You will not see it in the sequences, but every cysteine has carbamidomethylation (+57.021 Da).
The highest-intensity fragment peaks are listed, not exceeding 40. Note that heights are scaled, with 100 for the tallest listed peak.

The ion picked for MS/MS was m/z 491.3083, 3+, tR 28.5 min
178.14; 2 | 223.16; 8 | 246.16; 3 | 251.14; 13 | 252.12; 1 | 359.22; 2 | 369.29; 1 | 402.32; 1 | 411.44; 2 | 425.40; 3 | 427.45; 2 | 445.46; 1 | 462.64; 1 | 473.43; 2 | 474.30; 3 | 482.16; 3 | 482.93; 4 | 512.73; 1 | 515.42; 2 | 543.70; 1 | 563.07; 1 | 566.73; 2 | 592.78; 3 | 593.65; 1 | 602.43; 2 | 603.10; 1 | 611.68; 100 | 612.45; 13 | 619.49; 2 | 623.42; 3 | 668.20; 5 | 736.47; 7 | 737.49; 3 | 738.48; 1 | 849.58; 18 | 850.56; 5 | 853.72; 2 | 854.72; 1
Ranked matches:
#1 HIPTVAPLKIGAVR | 99%
Backbone bonds with an ion: 2 of 13 | Protein match: ATP synthase epsilon chain (atpC, P37812)
Peak assignments: 611.68 is y12++, 251.14 is b2, 223.16 is a2, 668.20 is y13++

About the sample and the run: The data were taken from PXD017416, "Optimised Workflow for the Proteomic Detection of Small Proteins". Sample: Bacillus subtilis subsp. subtilis str. 168. Sample details: strain: 168 trp+; material: cells (intracellular proteins); extract: Arg-C digest; method: LTQ Orbitrap Elite, CID. Acquired with CID fragmentation. Fragment tolerance: 0.5 m/z.